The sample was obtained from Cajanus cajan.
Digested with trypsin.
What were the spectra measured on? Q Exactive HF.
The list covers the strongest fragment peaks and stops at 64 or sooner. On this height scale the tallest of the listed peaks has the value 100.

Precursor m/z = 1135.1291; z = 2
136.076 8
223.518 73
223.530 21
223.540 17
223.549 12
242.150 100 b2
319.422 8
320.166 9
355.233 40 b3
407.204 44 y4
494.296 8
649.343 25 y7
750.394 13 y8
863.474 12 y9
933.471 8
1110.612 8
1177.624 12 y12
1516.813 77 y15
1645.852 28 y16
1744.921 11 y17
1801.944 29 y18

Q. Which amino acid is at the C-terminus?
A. H (histidine).

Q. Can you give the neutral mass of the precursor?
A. Result 2268.244 Da; calc: (m/z − 1.00728) × 2.

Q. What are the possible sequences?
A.
- IQIIGVEPLESNILTGGKPGPH, confident, 99%

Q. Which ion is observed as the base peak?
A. That's b2 at m/z 242.150, in other words the first 2 residues (IQ), charge 1+.

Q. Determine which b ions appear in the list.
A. b2 and b3.

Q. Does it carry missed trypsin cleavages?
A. Zero.

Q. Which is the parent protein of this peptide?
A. Cysteine synthase (KK1_032004, A0A151RV53), residues 257 to 278.